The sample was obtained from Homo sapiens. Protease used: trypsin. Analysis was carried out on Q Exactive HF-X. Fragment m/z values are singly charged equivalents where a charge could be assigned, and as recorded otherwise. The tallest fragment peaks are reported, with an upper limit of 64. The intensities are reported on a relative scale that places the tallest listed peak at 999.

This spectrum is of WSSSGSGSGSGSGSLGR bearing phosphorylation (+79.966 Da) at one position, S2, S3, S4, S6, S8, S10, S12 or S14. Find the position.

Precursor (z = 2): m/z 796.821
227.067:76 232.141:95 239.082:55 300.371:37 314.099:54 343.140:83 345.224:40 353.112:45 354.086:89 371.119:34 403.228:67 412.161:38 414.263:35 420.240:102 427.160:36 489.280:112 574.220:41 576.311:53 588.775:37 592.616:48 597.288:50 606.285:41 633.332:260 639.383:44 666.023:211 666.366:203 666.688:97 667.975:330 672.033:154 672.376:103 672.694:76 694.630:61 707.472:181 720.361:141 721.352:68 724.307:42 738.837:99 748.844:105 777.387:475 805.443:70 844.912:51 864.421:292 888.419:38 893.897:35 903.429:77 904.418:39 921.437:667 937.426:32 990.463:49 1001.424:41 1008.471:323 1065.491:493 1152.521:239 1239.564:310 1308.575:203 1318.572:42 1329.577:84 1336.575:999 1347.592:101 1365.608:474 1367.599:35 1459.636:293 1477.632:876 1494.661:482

Fits S2, not S3: b2 at 354.086 and y15 at 1239.564. The fragment evidence, b2 at 354.086, y14 at 1152.521 and y15 at 1239.564, agrees with S2 but not with S4. The ion evidence from y12 at 1008.471, y13 at 1065.491 and y15 at 1239.564 matches a modified S2 and not a modification on S6. S2 is the site: WS(+79.97)SSGSGSGSGSGSLGR.

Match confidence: confident, 98%
Fragment assignments: y11 = 921.437; y13 = 1065.491; y9 = 777.387; y12 = 1008.471; y15 = 1239.564; y10 = 864.421; y7 = 633.332; y14 = 1152.521; y16-98 = 1308.575; y8 = 720.361; y5 = 489.280; y2 = 232.141; b2 = 354.086; b3-98 = 343.140; y11-18 = 903.429; y6 = 576.311; y12-18 = 990.463; b6-98 = 574.220; y3 = 345.224; y11-17 = 904.418